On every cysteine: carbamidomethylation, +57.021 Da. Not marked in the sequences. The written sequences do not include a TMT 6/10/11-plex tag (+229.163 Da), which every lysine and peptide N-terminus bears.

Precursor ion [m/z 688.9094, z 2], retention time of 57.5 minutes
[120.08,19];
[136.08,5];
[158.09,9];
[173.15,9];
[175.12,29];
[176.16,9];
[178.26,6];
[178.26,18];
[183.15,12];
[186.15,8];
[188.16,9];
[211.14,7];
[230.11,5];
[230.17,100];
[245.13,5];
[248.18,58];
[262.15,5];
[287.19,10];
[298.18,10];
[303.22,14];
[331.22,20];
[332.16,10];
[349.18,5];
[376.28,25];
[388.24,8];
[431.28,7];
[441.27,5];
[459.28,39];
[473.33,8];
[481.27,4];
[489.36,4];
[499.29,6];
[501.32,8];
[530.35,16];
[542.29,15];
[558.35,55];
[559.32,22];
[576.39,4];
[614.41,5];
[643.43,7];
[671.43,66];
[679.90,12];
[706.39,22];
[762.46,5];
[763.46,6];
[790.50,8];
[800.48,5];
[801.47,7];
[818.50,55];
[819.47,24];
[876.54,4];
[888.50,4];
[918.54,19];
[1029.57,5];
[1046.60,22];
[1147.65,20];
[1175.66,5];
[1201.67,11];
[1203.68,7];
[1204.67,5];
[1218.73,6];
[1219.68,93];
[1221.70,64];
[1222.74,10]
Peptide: TQVIFPISSR
Certainty: 99%
Next best: nothing close
Chemical formula: C60[13C]4H106N15[15N]O17 | Calculated monoisotopic mass: 1375.8026 Da | Intensity explained: 59% | Bonds covered: 8 of 9
Assignments: immonium F (120.08), y1-NH3 (158.09), y1 (175.12), int. PI-CO (183.15), int. PI (211.14), whole tag (230.17), int. FP (245.13), y2 (262.15), int. PIS (298.18), a1 (303.22), b1 (331.22), y3-NH3 (332.16), y3 (349.18), a2 (431.28), b2-H2O (441.27), b2 (459.28), a3 (530.35), y5-NH3 (542.29), b3 (558.35), y5 (559.32), a4 (643.43), b4 (671.43), parent-H2O²⁺ (679.90), y6 (706.39), a5 (790.50), b5-NH3 (801.47), b5 (818.50), y7 (819.47), y8 (918.54), y9-NH3 (1029.57), y9 (1046.60)

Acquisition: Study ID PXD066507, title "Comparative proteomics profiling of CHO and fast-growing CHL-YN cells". Species: Cricetulus griseus. The sample: tmt channels: CHO-K1-IgG cells, CHL-YN-IgG cells, lung tissue (triplicates); fraction: 24. Proteins were cut into peptides with trypsin. MS instrument: Orbitrap Fusion Lumos | fragmentation: HCD.